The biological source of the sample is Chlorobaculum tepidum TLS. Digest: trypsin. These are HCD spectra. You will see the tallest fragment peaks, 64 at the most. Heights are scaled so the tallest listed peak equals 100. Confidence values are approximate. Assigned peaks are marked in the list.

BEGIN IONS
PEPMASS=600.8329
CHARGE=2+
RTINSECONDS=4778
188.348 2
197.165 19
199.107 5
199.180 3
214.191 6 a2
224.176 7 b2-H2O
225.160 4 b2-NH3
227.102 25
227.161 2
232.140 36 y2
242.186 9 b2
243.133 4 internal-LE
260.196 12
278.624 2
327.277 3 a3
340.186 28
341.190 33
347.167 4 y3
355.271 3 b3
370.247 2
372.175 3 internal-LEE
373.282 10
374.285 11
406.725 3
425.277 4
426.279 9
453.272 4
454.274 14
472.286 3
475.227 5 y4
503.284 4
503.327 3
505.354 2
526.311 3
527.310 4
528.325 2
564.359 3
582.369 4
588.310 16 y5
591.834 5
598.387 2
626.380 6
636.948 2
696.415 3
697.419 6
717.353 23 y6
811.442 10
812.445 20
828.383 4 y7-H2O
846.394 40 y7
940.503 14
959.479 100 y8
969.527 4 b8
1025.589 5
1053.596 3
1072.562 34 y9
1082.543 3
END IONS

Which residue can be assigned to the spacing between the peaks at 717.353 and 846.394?
Gap 129.041: glutamate (E), residue mass 129.043.

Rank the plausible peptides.
KILEEIQDGR (very strong, 99%)
Likely also present: RIAANVADQLK (2+), giving 260.196 -> y2, 503.284 -> y4, 526.311 -> b5, 696.415 -> b7, 811.442 -> b8